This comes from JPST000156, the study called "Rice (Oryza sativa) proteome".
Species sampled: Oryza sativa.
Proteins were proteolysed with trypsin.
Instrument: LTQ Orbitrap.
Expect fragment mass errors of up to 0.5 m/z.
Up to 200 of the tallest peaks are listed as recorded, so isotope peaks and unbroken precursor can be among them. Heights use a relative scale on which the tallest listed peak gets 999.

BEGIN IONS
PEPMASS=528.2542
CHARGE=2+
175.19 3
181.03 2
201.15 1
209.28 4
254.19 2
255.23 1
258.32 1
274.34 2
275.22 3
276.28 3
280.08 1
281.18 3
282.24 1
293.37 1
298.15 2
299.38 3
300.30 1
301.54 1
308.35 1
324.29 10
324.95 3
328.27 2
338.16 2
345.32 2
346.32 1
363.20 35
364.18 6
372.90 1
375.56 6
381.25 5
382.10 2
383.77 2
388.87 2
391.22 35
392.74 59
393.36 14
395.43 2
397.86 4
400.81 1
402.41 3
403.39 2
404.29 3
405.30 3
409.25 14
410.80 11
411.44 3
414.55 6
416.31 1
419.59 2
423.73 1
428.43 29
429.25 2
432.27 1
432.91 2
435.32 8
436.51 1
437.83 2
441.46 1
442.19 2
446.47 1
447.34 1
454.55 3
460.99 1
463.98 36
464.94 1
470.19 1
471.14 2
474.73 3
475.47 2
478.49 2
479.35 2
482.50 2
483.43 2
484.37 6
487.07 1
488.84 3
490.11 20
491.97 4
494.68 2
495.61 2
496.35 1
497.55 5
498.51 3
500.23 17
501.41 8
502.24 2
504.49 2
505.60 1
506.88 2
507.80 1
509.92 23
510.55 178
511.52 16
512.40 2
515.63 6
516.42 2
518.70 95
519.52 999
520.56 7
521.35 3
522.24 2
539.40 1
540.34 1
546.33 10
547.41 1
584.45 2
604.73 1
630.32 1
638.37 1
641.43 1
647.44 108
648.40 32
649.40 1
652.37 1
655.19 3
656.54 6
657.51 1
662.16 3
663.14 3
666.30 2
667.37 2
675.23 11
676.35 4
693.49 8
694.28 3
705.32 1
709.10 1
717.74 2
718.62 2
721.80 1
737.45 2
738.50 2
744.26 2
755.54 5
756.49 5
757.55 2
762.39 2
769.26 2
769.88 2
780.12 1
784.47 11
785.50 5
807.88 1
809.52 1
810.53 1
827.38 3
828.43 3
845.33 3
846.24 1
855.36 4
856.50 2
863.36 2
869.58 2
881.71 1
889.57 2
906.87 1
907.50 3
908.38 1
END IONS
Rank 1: EAAHHFSTR
Confidence: firm
Precursor mass error: -0.6 ppm
Share of listed intensity explained: 73%
Cleavages seen: 6 of 8
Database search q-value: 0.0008
Order taken from the database: S7-R9
Ions assigned: 519.52 -> precursor-H2O++ | 510.55 -> y4 | 647.44 -> y5 | 392.74 -> y6++ | 463.98 -> y8++ | 363.20 -> y3 | 391.22 -> b4-H2O | 648.40 -> y5 13C | 428.43 -> y7++ | 511.52 -> y4 13C | 364.18 -> y3 13C